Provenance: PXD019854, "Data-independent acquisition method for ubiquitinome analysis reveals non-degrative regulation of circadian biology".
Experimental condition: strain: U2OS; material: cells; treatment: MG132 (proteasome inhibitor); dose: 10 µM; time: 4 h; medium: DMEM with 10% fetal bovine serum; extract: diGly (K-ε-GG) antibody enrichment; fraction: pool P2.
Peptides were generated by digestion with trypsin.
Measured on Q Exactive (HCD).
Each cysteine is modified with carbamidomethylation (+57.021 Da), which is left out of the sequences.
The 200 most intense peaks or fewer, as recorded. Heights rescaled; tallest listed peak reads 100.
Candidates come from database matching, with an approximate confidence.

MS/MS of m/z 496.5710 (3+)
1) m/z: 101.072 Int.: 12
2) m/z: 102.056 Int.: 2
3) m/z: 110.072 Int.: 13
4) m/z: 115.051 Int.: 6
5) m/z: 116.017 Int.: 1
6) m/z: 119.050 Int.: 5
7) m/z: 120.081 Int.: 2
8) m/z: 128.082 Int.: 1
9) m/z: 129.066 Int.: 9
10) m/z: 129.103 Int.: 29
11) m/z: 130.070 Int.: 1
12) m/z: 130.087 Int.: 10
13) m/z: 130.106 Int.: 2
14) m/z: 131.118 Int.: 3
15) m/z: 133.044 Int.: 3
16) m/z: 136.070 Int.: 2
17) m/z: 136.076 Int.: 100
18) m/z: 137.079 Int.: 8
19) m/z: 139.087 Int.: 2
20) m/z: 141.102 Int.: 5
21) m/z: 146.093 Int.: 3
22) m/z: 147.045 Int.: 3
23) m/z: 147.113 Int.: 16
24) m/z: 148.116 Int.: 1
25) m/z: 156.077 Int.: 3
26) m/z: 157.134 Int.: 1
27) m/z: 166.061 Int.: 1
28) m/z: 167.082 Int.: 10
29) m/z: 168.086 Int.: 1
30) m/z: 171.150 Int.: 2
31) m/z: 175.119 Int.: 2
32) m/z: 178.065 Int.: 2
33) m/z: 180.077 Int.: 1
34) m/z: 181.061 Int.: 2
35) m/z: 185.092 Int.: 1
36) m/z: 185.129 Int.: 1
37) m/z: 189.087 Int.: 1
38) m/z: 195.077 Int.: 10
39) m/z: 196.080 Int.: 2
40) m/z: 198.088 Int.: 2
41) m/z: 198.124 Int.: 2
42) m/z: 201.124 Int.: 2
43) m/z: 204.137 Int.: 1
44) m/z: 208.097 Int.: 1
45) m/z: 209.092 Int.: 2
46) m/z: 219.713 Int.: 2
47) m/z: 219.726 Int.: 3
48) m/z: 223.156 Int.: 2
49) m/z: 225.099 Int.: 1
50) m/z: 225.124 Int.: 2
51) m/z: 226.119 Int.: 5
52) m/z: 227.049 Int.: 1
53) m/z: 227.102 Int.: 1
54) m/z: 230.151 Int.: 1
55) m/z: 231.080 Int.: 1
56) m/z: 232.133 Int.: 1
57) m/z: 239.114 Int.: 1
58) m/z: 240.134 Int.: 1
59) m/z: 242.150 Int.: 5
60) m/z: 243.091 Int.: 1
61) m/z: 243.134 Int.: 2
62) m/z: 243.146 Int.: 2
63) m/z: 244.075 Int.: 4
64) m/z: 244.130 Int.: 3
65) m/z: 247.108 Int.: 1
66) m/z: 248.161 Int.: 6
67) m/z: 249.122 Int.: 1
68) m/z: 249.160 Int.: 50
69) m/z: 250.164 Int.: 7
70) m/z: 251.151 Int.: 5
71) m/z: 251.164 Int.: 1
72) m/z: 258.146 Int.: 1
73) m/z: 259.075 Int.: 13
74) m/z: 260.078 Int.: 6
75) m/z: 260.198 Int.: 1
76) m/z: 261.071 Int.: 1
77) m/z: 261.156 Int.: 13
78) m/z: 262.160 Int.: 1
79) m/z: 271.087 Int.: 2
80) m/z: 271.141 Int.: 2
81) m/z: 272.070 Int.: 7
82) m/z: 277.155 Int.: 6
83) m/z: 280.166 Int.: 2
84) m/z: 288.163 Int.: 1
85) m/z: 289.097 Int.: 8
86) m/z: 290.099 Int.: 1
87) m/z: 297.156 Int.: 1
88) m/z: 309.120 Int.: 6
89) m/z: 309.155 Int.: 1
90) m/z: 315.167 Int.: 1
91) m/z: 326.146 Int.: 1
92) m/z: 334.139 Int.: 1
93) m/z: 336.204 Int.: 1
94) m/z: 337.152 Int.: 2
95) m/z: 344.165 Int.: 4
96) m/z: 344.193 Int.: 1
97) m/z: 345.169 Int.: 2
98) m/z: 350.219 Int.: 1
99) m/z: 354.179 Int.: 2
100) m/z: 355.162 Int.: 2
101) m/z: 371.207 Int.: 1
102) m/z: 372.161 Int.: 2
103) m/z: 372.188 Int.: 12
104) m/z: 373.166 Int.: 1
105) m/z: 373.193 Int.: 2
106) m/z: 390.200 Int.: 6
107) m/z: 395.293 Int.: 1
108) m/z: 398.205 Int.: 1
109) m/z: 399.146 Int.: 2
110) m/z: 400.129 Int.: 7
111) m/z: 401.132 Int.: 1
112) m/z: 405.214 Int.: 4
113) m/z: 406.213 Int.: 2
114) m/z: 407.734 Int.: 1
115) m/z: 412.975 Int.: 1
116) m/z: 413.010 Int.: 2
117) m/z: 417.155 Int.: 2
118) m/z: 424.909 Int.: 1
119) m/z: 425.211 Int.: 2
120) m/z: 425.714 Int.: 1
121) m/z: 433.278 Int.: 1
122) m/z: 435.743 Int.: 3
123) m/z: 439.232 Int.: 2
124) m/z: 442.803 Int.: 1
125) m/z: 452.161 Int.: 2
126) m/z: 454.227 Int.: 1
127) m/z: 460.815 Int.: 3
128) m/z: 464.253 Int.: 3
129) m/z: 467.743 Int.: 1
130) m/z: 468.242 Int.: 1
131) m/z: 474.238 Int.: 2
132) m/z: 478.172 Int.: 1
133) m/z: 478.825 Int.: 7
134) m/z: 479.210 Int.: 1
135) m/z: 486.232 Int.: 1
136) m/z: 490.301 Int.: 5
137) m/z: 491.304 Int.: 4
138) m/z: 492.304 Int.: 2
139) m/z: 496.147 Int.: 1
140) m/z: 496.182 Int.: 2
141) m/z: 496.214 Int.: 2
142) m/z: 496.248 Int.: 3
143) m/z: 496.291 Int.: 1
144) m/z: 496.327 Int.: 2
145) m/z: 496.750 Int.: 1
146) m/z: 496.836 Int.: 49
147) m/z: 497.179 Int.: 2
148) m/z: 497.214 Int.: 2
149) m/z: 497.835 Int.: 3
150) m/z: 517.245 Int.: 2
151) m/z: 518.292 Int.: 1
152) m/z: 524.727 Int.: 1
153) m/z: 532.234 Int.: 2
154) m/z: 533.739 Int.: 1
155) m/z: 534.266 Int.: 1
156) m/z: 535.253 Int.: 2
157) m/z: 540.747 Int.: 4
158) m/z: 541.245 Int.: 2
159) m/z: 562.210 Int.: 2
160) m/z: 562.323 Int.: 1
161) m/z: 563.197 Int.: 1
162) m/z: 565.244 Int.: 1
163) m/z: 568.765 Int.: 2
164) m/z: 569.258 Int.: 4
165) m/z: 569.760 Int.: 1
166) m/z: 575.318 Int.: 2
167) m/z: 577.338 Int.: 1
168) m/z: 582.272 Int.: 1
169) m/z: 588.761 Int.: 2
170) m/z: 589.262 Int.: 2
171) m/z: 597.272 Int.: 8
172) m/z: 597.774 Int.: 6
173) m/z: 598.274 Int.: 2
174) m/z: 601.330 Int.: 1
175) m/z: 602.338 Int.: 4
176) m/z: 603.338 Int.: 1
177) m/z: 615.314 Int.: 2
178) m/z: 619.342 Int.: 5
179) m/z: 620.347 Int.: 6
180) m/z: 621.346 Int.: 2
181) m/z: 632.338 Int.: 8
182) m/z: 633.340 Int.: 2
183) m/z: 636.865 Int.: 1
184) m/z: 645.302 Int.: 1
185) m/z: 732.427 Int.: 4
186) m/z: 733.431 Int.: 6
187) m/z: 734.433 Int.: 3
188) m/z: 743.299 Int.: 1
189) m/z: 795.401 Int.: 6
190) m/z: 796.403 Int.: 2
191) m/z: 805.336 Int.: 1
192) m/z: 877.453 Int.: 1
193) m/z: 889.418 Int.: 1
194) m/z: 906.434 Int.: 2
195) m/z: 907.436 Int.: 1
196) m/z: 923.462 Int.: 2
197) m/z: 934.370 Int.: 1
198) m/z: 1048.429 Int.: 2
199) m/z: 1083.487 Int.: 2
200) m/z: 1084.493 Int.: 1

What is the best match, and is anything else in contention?
YIQCQYK[GG]ENK - near certain, 99%

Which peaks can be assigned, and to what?
101.072 imm Q, 102.056 imm E, 129.103 y1-H2O, 130.087 y1-NH3, 130.106 y1-H2O iso1, 133.044 imm C(cam), 136.076 imm Y, 137.079 imm Y iso1, 147.113 y1, 148.116 y1 iso1, 242.150 internal-IQ, 243.146 y2-H2O, 244.130 y2-NH3, 249.160 a2, 250.164 a2 iso1, 261.156 y2, 262.160 y2 iso1, 277.155 b2, 289.097 internal-QC, 290.099 internal-QC iso1, 372.188 y3-H2O, 373.193 y3-H2O iso1, 390.200 y3, 398.205 y5^2+, 405.214 b3, 406.213 internal-YK[GG], 417.155 internal-QCQ, 452.161 internal-CQY, 486.232 internal-K[GG]EN, 517.245 internal-YK[GG]E-H2O, 533.739 y7-NH3^2+, 534.266 internal-QYK[GG], 535.253 internal-YK[GG]E, 540.747 b7-H2O^2+, 541.245 b7-H2O^2+ iso1, 565.244 b4, 597.272 y8-H2O^2+, 597.774 y8-H2O^2+ iso1, 598.274 y8-H2O^2+ iso2, 615.314 y4-NH3, 632.338 y4, 633.340 y4 iso1, 795.401 y5, 796.403 y5 iso1, 906.434 y6-NH3, 907.436 y6-NH3 iso1, 923.462 y6, 1083.487 y7, 1084.493 y7 iso1